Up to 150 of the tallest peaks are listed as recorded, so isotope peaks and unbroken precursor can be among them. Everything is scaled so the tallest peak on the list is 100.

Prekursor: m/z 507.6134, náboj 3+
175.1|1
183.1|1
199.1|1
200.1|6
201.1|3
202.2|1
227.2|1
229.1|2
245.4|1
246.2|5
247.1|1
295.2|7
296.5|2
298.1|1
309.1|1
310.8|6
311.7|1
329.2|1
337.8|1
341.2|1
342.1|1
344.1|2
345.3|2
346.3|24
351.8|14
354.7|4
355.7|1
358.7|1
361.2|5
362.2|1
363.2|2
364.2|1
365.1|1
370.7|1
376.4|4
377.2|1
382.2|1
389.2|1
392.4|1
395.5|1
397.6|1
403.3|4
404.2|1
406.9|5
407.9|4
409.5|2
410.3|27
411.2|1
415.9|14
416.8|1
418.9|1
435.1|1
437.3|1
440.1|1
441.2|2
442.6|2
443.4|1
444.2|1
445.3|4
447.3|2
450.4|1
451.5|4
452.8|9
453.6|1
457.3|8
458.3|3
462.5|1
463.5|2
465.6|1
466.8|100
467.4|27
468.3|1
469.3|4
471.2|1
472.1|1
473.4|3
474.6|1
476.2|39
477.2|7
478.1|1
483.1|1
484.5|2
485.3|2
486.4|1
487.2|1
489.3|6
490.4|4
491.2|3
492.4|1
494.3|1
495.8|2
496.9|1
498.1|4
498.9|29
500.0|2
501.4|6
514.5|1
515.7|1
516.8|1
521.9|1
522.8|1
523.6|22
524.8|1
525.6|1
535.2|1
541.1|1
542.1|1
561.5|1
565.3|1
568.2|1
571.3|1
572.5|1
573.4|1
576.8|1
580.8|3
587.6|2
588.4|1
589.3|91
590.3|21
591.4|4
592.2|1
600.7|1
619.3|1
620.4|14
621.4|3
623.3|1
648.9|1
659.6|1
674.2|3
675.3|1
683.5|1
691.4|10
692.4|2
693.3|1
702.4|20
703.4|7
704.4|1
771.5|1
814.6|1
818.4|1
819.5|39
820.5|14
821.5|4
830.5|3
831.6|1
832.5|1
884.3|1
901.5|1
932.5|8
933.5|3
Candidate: (+229.16)-MIDIQTRMAGR - 95%
Modified residues: a TMT 6/10/11-plex tag on the N-terminus | Elemental formula: C60[13C]4H114N19[15N]O18S2 | Monoisotopic mass: 1519.8166 Da | Precursor mass error: +1.2 ppm | Intensity explained: 50% | Protein: 18S rRNA (guanine-N(7))-methyltransferase (BUD23, O43709) | Protein's organism: Homo sapiens | Precursor neutral mass: 1519.818 Da
Annotated peaks: 466.8 y8++ or b6++, 589.3 b3, 819.5 y7, 410.3 y7++, 346.3 y6++, 702.4 b4, 351.8 b4++, 820.5 y7 isotope, 415.9 b5++, 691.4 y6, 932.5 y8, 703.4 b4 isotope, 361.2 b1, 933.5 y8 isotope, 830.5 b5, 580.8 y10++, 692.4 y6 isotope, 362.2 b1 isotope, 831.6 b5 isotope

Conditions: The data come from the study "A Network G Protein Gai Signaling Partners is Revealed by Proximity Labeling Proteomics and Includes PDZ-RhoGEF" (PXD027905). The sample was prepared from Homo sapiens. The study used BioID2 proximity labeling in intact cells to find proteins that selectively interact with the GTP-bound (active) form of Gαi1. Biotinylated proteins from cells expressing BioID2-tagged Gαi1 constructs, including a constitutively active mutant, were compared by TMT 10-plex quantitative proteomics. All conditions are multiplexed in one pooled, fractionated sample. Proteins were proteolysed with trypsin. Setup: Orbitrap Fusion, CID. Fragment m/z values are accurate only to about 0.5.